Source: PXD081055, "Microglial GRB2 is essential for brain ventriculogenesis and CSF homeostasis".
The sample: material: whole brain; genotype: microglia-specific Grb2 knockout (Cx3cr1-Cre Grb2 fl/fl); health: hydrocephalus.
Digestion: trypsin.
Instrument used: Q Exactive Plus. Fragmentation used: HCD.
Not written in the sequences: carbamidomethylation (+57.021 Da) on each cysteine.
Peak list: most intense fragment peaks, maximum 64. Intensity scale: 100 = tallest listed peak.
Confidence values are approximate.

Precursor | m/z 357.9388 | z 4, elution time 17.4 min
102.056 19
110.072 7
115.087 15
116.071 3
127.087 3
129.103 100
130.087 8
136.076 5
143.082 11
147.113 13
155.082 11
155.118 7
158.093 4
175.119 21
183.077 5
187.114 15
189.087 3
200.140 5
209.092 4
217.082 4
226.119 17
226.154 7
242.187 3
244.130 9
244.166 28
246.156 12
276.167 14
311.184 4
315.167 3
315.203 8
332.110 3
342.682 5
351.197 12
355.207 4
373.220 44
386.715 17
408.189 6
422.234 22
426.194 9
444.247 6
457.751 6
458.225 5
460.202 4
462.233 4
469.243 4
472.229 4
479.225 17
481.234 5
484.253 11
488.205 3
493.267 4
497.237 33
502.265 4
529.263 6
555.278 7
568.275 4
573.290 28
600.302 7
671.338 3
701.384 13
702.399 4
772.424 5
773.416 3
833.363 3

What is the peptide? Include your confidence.
EADKAAAAKEEAPK, almost certain, 99%

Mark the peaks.
* 147.113 = y(1)
* 244.166 = y(2)
* 315.203 = y(3)
* 444.247 = y(4)
* 573.290 = y(5)
* 701.384 = y(6)
* 351.197 = y(6)^2+
* 772.424 = y(7)
* 386.715 = y(7)^2+
* 422.234 = y(8)^2+
* 457.751 = y(9)^2+
* 493.267 = y(10)^2+
* 129.103 = y(1)-18
* 130.087 = y(1)-17
* 226.154 = y(2)-18
* 555.278 = y(5)-18
* 342.682 = y(6)-17^2+
* 183.077 = b(2)-18
* 497.237 = b(5)-18
* 568.275 = b(6)-18
* 102.056 = a(1)
* 315.167 = ADK internal
* 458.225 = AKEE internal

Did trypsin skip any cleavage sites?
The number of missed sites is 2: after K4 and K9.